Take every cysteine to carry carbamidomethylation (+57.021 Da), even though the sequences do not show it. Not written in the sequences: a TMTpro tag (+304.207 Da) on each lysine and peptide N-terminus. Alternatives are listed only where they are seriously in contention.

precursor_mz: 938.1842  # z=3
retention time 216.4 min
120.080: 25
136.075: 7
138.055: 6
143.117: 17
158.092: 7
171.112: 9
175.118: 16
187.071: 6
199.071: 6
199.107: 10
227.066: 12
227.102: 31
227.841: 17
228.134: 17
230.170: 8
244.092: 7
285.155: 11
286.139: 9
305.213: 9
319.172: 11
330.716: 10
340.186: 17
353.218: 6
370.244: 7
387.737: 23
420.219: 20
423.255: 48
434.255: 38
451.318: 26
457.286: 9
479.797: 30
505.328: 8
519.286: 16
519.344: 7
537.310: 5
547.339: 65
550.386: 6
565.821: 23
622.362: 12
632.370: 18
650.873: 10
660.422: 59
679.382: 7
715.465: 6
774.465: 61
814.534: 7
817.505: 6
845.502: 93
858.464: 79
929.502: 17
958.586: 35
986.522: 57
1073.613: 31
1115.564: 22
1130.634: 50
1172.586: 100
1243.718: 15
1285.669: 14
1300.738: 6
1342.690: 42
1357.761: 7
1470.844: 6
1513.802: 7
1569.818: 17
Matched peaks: 175.118: y1 +R, 319.172: y3 +GS, 420.219: y4 +T, 519.286: y5 +V, 632.370: y6 +I, 858.464: y8 +PE, 929.502: y9 +A, 986.522: y10 +G, 1115.564: y11 +E, 1172.586: y12 +G, 1285.669: y13 +I, 1342.690: y14 +G, 1569.818: y17 +GGL, 434.255: b1 +E, 547.339: b2 +I, 660.422: b3 +I, 774.465: b4 +N, 845.502: b5 +A, 958.586: b6 +I, 1073.613: b7 +D, 1130.634: b8 +G, 1243.718: b9 +I, 1300.738: b10 +G, 1357.761: b11 +G, 1470.844: b12 +L, 158.092: y1-NH3, 519.344: a2, 817.505: a5, 143.117: int. GI-CO, 171.112: int. GI, 187.071: int. GE, 199.107: int. PE-CO, 227.102: int. PE, 228.134: int. IN, 244.092: int. GEG, 285.155: int. GIGG, 286.139: int. IDG, 340.186: int. PEI, 305.213: intact tag
Ranking:
1. EIINAIDGIGGLGIGEGAPEIVTGSR, 99%
Chemical formula: C116[13C]7H207N31[15N]2O41
Calculated monoisotopic mass: 2811.5303 Da
Share of listed intensity explained: 76%
From protein: Dynein axonemal assembly factor 10 (DNAAF10, Q96MX6)
Residues: 112-137
Observed mass: 2811.531 Da
Order not fixed by the main ion series: P19-E20, G24-S25

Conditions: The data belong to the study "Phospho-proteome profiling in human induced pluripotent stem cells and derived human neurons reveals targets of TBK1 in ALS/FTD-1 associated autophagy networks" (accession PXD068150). Origin (species): Homo sapiens. Sample conditions: method: TMTpro 18-plex, Orbitrap HCD MS2. Enzyme: trypsin. Ion dissociation was performed by HCD.